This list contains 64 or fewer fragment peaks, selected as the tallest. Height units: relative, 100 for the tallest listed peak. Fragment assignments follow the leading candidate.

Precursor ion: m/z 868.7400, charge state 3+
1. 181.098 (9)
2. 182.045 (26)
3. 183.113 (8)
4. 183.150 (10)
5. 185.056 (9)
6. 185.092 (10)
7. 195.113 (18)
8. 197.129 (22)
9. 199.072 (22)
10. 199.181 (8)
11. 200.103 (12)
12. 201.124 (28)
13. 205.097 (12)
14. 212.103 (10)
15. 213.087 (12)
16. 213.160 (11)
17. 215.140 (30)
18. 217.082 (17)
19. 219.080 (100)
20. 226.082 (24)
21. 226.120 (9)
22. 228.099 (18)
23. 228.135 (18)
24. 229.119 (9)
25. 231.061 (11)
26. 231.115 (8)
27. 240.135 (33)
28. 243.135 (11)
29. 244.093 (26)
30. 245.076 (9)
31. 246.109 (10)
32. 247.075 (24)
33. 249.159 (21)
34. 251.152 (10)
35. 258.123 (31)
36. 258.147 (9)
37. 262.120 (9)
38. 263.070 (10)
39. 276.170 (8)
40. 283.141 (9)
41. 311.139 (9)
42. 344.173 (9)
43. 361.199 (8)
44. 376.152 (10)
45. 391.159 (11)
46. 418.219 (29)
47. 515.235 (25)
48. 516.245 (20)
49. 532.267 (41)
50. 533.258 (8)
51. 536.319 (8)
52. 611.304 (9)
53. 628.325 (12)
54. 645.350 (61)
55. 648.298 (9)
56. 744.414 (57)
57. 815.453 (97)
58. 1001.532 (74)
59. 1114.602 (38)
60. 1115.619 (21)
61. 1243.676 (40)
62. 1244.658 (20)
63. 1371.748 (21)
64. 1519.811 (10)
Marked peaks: 361.20 [y2 +WR]; 418.22 [y3 +G]; 532.27 [y4 +N]; 645.35 [y5 +L]; 744.41 [y6 +V]; 815.45 [y7 +A]; 1001.53 [y8 +W]; 1114.60 [y9 +L]; 1243.68 [y10 +E]; 1371.75 [y11 +K]; 247.08 [b2 +DM]; 344.17 [y2-NH3]; 515.24 [y4-NH3]; 258.12 [y4-NH3++]; 628.33 [y5-NH3]; 219.08 [a2]; 205.10 [internal-GF]; 213.16 [internal-VL]; 215.14 [internal-EL-CO]; 226.08 [internal-NE-H2O]; 228.10 [internal-SGT-H2O]; 228.14 [internal-LN]; 240.14 [internal-KE-H2O]; 243.14 [internal-EL]; 244.09 [internal-NE]; 246.11 [internal-SGT]; 258.15 [internal-KE]; 262.12 [internal-FN]; 276.17 [internal-FK]; 391.16 [internal-FNE]
Likeliest peptide: DMSGTM[+15.9949]GFNEFKELWAVLNGWR
P(correct): 0.85
Other possibilities: DM[+15.9949]SGTMGFNEFKELWAVLNGWR, probability 0.15
Order taken from the database: D1-M2, S3-F11, W21-R22

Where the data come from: The sample was sourced from Homo sapiens. Conditions of this sample: material: urinary exosomes. The enzyme used for digestion was trypsin. Frag. method: HCD.